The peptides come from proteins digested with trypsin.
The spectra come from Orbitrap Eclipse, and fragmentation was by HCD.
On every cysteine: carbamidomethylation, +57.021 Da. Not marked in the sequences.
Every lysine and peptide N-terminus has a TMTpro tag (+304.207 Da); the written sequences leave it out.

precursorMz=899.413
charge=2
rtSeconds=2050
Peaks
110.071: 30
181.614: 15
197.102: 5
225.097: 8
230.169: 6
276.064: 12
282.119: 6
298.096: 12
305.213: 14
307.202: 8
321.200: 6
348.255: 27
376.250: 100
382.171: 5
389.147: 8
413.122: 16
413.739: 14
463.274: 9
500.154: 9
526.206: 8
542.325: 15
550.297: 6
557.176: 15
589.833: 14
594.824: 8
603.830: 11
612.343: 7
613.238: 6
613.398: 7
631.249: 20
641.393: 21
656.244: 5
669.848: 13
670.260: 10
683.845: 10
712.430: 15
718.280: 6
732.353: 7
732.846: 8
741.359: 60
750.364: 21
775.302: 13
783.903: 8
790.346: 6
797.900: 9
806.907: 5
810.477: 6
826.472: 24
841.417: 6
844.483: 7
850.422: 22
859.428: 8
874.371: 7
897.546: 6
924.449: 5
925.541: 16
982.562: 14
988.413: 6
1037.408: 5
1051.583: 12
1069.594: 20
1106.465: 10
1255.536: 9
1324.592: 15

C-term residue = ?
S (serine).

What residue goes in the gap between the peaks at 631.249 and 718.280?
Observed 87.031, residue mass 87.032, matched to serine (S).

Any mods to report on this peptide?
Yes, it carries phosphorylation on S3.

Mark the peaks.
y5 631.25; y6 +S 718.28; y7 +G 775.30; y8 +V 874.37; y9 +N 988.41; b1 +A 376.25; b6 924.45; b12^2 790.35; y5-18 613.24; y13-98 1324.59; b3-98 542.33; b4-98 641.39; b5-98 712.43; b6-98 826.47; b7-98 925.54; b8-98 982.56; b9-98 1069.59; b10-98^2 603.83; b11-98^2 683.85; b12-98^2 741.36; b13-98^2 797.90; a1 348.26; p-98^2 850.42; internal SH-28 197.10; internal SH 225.10; internal CD 276.06; internal GSH 282.12; internal HC 298.10; internal CDL 389.15; internal HCD 413.12; internal SHCD 500.15; internal HCDL 526.21; immonium H 110.07; whole tag 305.21

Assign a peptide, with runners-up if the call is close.
- APS(ph)VANVGSHCDLS: confident, 99%

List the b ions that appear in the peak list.
b1, b6 and b12.

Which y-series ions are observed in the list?
y5, y6, y7, y8 and y9.

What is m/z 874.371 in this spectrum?
m/z 874.371 is assigned as y8, that is, the last 8 residues (VGSHCDLS), charge 1+.

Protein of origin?
Filamin-A (FLNA, P21333), residues 2150 to 2163.